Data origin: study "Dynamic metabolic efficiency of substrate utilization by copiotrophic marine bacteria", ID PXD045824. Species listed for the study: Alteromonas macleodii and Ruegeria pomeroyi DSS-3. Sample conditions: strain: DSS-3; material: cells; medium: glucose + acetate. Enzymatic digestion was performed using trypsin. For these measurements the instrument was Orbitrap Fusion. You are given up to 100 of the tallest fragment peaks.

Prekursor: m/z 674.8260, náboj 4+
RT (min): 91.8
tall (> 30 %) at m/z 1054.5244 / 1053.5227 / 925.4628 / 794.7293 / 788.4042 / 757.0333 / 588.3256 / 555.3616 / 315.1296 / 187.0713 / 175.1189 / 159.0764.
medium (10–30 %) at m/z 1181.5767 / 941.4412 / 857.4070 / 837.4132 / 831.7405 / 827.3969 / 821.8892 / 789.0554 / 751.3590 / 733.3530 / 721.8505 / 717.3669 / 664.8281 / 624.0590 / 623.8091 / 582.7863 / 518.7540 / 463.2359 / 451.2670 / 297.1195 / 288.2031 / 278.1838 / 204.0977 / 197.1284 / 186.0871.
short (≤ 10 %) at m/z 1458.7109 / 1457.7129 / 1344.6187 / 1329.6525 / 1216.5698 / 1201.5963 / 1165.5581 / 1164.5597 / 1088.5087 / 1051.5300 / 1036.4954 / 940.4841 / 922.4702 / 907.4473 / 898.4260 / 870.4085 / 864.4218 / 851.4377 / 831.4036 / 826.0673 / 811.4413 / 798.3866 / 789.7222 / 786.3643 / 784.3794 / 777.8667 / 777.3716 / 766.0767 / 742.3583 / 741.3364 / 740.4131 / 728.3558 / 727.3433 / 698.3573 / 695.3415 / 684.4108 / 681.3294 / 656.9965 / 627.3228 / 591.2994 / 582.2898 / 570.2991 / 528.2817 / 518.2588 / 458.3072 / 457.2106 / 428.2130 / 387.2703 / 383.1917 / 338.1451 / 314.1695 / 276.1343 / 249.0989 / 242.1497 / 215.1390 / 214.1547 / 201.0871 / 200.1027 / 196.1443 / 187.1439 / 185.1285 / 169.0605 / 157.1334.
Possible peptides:
* DAQLANDRVAAENFQQHAEHYLR - very high
Modified residues: none
Theoretical neutral mass: 2695.2851 Da
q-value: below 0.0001
Source protein: DUF4167 domain-containing protein (SPO2459, Q5LQM9)
Species: Ruegeria pomeroyi
Peak identities: 157.1334 int(LA-CO), 159.0764 a2, 169.0605 b2-H2O, 175.1189 y1, 185.1285 int(LA), 186.0871 int(AN), 187.0713 b2, 200.1027 int(AQ), 201.0871 int(AE), 214.1547 int(QL-CO), 242.1497 int(QL), 276.1343 int(FQ), 288.2031 y2, 297.1195 b3-H2O, 315.1296 b3, 338.1451 int(HAE), 428.2130 b4, 451.2670 y3, 463.2359 y7^2+, 518.2588 y8-H2O^2+, 582.2898 y9-H2O^2+, 582.7863 y9-NH3^2+, 588.3256 y4, 591.2994 y9^2+, 656.9965 y16^3+, 664.8281 y10^2+, 695.3415 y17^3+, 717.3669 y5, 721.8505 y11^2+, 733.3530 y18^3+, 757.0333 y19^3+, 777.3716 y12-H2O^2+, 777.8667 y12-H2O^2+ 13C, 786.3643 y12^2+, 788.4042 y6, 794.7293 y20^3+, 821.8892 y13^2+, 837.4132 y21^3+, 857.4070 y14^2+, 898.4260 y15-NH3^2+, 907.4473 y7-H2O, 925.4628 y7, 1036.4954 y8-NH3, 1053.5227 y8, 1054.5244 b10, 1164.5597 y9-NH3, 1165.5581 y9-NH3 13C, 1181.5767 y9